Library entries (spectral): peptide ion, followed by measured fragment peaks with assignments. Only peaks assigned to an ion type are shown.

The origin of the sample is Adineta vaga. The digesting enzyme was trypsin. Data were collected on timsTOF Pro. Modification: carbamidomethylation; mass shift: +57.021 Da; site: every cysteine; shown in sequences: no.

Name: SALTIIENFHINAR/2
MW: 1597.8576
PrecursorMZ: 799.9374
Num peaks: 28
272.158 8 b3
355.200 68 b4-H2O
360.197 12 y3
373.209 42 b4
458.299 10 a5
468.285 53 b5-H2O
473.283 39 y4
486.293 38 b5
491.746 8 y8-H2O^2
500.755 9 y8^2
557.293 23 y9^2
599.378 18 b6
610.340 46 y5
613.837 17 y10^2
664.362 36 y11^2
664.863 43 y11^2+i
710.407 7 b7-H2O
720.901 15 y12^2
721.406 21 y12^2+i
757.411 33 y6
791.421 41 precursor-NH3^2
871.455 30 y7
989.531 6 b9
1000.500 94 y8
1096.552 16 y9-NH3
1113.580 100 y9
1226.662 24 y10
1327.723 10 y11
Conf.: 0.99

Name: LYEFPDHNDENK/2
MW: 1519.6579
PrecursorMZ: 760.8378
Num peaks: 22
249.163 13 a2
261.154 12 y2
277.153 28 b2
390.200 9 y3
406.200 47 b3
476.193 7 y8-NH3^2
505.222 10 y4
549.244 7 y9-H2O^2
558.243 17 y9^2
579.215 21 int PDHND
613.757 16 y10-H2O^2
614.251 8 y10-NH3^2
619.268 26 y5
622.763 20 y10^2
695.772 17 y11-NH3^2
704.295 32 y11^2
752.335 10 precursor-NH3^2
756.326 26 y6
871.352 8 y7
968.409 100 y8
1115.470 25 y9
1244.526 18 y10
Conf.: 0.99

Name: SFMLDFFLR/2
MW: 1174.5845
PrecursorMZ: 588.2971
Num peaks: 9
295.143 12 int FF
366.153 10 b3
435.273 25 y3
479.239 17 b4
582.341 30 y4
697.364 72 y5
810.458 85 y6
924.472 6 y7-NH3
941.493 100 y7
Conf.: 0.95